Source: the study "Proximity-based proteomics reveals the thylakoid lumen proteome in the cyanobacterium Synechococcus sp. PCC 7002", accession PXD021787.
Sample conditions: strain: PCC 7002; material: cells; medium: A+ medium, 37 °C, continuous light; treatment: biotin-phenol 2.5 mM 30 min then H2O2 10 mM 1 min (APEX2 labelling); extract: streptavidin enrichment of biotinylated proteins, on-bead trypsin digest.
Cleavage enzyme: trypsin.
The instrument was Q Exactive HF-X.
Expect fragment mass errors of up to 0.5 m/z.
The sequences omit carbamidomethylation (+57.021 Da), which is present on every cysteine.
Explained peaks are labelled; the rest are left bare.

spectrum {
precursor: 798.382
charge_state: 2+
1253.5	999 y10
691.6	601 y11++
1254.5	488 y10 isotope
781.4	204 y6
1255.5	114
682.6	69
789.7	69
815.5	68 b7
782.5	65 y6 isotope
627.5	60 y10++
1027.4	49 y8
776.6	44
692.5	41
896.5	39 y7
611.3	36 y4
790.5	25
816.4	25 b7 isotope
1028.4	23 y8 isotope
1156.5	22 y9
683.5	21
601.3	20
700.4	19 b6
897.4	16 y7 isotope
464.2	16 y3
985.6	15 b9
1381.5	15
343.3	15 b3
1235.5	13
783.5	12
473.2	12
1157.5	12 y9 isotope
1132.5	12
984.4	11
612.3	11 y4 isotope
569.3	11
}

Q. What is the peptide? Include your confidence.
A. TLKPEMDGLFCER 0.99

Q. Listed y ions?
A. y3, y4, y6, y7, y8, y9, y10 and y11.

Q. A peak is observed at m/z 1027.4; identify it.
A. m/z: 1027.4 | Ion: y8 | Description: the last 8 residues (MDGLFCER), charge 1+

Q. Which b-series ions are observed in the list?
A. b3, b6, b7 and b9.

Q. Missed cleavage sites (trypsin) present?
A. No, none.